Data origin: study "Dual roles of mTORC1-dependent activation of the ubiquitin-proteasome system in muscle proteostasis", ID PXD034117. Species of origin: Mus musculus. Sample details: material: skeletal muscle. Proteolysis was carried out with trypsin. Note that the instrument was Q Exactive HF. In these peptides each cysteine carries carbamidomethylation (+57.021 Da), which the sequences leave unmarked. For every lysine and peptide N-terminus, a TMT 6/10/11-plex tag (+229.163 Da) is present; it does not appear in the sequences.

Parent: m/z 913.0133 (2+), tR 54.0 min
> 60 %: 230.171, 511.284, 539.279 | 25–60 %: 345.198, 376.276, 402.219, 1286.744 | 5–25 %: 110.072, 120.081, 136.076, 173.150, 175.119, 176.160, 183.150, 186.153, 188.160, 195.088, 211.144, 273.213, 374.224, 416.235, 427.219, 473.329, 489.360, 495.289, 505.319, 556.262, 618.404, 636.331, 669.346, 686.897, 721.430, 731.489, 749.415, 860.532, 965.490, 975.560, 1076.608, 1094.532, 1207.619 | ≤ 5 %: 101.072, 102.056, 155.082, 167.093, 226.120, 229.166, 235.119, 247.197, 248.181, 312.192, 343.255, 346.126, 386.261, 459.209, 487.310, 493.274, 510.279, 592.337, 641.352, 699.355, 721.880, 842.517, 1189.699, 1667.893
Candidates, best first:
1) DGHPITDELLEK [high, 99%]
Modified residues: only the fixed ones | Formula: C75[13C]8H135N17[15N]2O26 | Error: +4.7 ppm | Share of listed intensity explained: 80% | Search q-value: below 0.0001 | Protein match: Neurolysin, mitochondrial (Nln, Q91YP2) | Location: 551-562 | Protein's organism: Mus musculus | Observed mass: 1824.012 Da | Residues whose order the peaks leave open: none
Fragment assignments:
- 102.06: immonium E
- 110.07: immonium H
- 167.09: internal-GH-CO
- 183.15: internal-PI-CO
- 195.09: internal-GH
- 211.14: internal-PI
- 230.17: tag ion
- 235.12: internal-HP
- 312.19: internal-PIT
- 345.20: b1
- 346.13: internal-TDE
- 374.22: a2
- 376.28: y1
- 402.22: b2
- 427.22: internal-PITD
- 459.21: internal-ITDE
- 487.31: y2-H2O
- 505.32: y2
- 511.28: a3
- 539.28: b3
- 556.26: internal-PITDE
- 618.40: y3
- 636.33: b4
- 669.35: internal-PITDEL
- 731.49: y4
- 749.42: b5
- 842.52: y5-H2O
- 860.53: y5
- 965.49: b7
- 975.56: y6
- 1076.61: y7
- 1094.53: b8
- 1189.70: y8
- 1207.62: b9
- 1286.74: y9